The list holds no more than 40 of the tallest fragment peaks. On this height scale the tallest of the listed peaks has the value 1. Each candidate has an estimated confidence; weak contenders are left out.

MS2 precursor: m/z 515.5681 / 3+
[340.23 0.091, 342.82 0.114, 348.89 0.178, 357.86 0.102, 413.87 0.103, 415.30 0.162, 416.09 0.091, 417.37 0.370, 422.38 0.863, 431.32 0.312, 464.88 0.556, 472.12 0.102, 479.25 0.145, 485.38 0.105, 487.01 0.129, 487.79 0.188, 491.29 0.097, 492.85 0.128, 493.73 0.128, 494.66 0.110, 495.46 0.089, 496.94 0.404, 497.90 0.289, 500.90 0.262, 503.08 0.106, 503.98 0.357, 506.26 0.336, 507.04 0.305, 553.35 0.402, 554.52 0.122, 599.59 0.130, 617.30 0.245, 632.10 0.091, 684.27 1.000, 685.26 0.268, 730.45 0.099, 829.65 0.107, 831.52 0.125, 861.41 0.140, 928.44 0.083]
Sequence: TYHQSPFMDQYK
Assignment confidence: fairly confident, 90%
Also possible: none
Modified residues: none
Elemental formula: C70H97N17O21S
Calculated monoisotopic mass: 1543.6766 Da
Precursor error: +3.8 ppm
Explained intensity: 55%
Cleavages seen: 4 of 11
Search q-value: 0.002
Protein match: Carbon catabolite-derepressing protein kinase (SNF1, P06782)
Taxon: Saccharomyces cerevisiae
Measured neutral mass: 1543.682 Da
Stretches of unproven order: T1-S5, D9-K12
Labelled peaks: 342.82 is y5^2 | 348.89 is b6-18^2 | 357.86 is b6^2 | 422.38 is b7-18^2 | 431.32 is b7^2 | 464.88 is y7^2 | 487.79 is b8-18^2 | 496.94 is b8^2 | 553.35 is y4 | 617.30 is b5 | 684.27 is y5 | 685.26 is y5+i | 831.52 is y6 | 861.41 is b7 | 928.44 is y7

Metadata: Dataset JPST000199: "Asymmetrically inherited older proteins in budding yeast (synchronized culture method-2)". Sample source (organism): Saccharomyces cerevisiae. Digestion protease: trypsin. Spectra were acquired on LTQ Orbitrap. MS2 resolution: low (0.5 m/z tolerance).